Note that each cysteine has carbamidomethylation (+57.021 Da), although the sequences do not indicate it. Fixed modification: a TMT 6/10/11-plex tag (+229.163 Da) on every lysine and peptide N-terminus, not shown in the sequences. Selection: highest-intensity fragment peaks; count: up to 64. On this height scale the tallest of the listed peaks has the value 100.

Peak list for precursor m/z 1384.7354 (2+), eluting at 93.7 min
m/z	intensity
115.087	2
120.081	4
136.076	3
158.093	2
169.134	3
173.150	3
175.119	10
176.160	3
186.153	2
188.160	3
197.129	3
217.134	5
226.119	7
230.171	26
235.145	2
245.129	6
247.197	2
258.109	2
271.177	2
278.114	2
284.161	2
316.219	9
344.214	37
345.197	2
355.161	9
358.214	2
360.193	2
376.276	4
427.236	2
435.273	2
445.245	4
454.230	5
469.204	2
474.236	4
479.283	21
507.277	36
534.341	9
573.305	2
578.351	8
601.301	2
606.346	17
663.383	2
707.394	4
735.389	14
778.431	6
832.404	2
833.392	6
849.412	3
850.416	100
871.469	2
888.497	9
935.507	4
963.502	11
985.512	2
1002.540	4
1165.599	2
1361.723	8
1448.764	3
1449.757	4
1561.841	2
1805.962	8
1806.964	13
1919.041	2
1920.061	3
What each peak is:
| m/z | ion |
|---|---|
| 850.416 | b5 |
| 344.214 | b1 |
| 507.277 | b2 |
| 230.171 | intact tag |
| 479.283 | a2 |
| 606.346 | b3 |
| 735.389 | b4 |
| 1806.964 | y15 13C |
| 963.502 | b6 |
| 175.119 | y1 |
| 316.219 | a1 |
| 355.161 | int. PQE |
| 888.497 | y7 |
| 534.341 | y4 |
| 1805.962 | y15 |
| 578.351 | a3 |
| 1361.723 | y11 |
| 226.119 | int. PQ |
| 245.129 | int. PF |
| 833.392 | b5-NH3 |
| 217.134 | int. PF-CO |
| 454.230 | int. PQEV |
| 935.507 | a6 |
| 474.236 | int. PVYN |
| 445.245 | int. PFLS |
| 120.081 | Imm-F |
| 1449.757 | y12 13C |
| 707.394 | a4 |
| 1002.540 | y8 |
| 169.134 | int. PV-CO |
| 1448.764 | y12 |
| 197.129 | int. PV |
| 1920.061 | y16 13C |
| 136.076 | Imm-Y |
| 663.383 | y5 |
| 985.512 | y8-NH3 |
| 469.204 | int. NPQE |
| 358.214 | int. IPF |
| 360.193 | int. PVY |
| 601.301 | int. PQEVF |
| 871.469 | y7-NH3 |
| 1165.599 | y9 |
| 1919.041 | y16 |
| 832.404 | b5-H2O |
| 278.114 | int. YN |
| 435.273 | y3 |
| 258.109 | int. QE |
| 1561.841 | y13 |
| 271.177 | y2-NH3 |
| 284.161 | int. SPV |
| 158.093 | y1-NH3 |
Assignment: NYVEDIPFLSPVYNPQEVFIR (99%)
Monoisotopic mass: 2767.4424 Da
Error: +5.0 ppm
Backbone bonds with an ion: 16 of 20
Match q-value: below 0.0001
Source protein: Lysophosphatidic acid phosphatase type 6 (Acp6, Q8BP40)
Residues: 135-155
Taxon: Mus musculus
Neutral mass: 2767.456 Da

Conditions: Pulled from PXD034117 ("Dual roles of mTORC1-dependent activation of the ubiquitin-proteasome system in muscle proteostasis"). Organism: Mus musculus. Experimental condition: material: skeletal muscle. Cleaved with trypsin. Run on Q Exactive HF.